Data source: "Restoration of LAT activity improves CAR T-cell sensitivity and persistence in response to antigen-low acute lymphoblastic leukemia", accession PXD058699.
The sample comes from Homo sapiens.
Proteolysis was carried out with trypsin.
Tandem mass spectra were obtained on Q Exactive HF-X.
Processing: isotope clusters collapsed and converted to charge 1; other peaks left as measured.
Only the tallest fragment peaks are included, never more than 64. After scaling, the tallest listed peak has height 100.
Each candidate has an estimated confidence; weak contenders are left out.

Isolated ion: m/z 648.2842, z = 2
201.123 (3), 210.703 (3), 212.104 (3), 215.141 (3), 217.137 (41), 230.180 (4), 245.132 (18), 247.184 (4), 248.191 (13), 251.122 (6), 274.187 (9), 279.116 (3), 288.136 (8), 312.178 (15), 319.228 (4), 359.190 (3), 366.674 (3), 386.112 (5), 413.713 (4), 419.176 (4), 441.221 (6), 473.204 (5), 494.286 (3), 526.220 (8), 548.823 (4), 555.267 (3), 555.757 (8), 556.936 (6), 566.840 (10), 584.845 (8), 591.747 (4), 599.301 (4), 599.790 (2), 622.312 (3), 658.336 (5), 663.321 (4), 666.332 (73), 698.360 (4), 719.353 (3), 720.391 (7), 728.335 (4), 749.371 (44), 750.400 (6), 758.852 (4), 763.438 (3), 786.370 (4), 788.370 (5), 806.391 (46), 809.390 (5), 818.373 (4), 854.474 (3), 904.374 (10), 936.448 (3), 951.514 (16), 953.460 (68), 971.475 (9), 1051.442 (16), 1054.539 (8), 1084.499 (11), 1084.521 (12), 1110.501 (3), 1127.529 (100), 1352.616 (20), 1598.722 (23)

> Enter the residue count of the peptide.
A total of 10 residues.

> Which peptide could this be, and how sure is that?
  IMFGT[+79.9663]PQEHR | very strong, 99%

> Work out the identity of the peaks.
666.332 y5
953.460 y8-H3PO4
806.391 y7-H3PO4
749.371 y6-H3PO4
217.137 a2
245.132 b2
1051.442 y8
312.178 y2
1084.499 y9-H3PO4
904.374 y7
526.220 y8^2+
441.221 y3
251.122 internal-MF-CO
386.112 internal-FGT[+79.9663]
599.301 parent-H3PO4^2+
591.747 y9^2+
279.116 internal-MF

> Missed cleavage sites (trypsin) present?
It has none.

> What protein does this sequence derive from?
Nuclear receptor coactivator 5 (NCOA5, Q9HCD5), residues 270 to 279.